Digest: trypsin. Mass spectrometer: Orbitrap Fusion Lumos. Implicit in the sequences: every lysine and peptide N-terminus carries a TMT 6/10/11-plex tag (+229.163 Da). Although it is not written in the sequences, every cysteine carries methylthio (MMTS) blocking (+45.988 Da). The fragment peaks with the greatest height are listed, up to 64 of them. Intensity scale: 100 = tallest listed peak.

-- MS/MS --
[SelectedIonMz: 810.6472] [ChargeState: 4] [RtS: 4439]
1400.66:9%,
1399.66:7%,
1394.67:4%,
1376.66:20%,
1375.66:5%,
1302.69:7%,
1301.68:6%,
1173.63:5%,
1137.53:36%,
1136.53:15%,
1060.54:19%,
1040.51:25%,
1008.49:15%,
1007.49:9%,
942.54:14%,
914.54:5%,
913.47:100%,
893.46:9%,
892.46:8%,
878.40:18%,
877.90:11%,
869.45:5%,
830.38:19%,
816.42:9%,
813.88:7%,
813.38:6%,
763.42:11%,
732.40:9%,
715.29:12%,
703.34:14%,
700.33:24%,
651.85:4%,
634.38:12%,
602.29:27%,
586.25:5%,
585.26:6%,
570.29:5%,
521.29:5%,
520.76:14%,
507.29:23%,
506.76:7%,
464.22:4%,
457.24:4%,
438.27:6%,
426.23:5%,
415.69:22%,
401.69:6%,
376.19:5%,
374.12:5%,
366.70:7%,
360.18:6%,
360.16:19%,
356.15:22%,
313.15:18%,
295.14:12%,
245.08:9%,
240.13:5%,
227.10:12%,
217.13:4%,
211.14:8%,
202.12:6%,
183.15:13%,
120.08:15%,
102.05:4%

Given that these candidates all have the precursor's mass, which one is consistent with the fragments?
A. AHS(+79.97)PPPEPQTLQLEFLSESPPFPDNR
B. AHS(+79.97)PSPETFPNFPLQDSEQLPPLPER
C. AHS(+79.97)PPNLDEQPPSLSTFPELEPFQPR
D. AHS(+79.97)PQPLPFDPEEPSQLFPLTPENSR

The answer is AHS(+79.97)PQPLPFDPEEPSQLFPLTPENSR, option D.

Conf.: 0.99
Peak annotations:
- 102.05: imm E
- 120.08: imm F
- 183.15: int. PL-CO
- 211.14: int. PL
- 227.10: int. PE
- 295.14: int. PSQ-H2O
- 313.15: int. PSQ
- 356.15: int. PEE
- 360.16: int. PFD
- 366.70: b5-H3PO4^2
- 376.19: y3
- 415.69: b5^2
- 426.23: int. PSQL
- 438.27: b2
- 457.24: y8^2
- 464.22: b6^2
- 507.29: b3-H3PO4
- 520.76: b7^2
- 570.29: int. PLPFD
- 585.26: y5-NH3
- 586.25: int. PFDPE
- 602.29: y5
- 700.33: b10^2
- 703.34: y6
- 715.29: int. PFDPEE
- 732.40: b5-H3PO4
- 813.38: b12^2
- 813.88: b12^2 13C
- 816.42: y7
- 830.38: b5
- 877.90: b13^2
- 878.40: b13^2 13C
- 913.47: y8
- 942.54: b7-H3PO4
- 1040.51: b7
- 1060.54: y9
- 1173.63: y10
- 1301.68: y11
- 1302.69: y11 13C
- 1399.66: b10
- 1400.66: b10 13C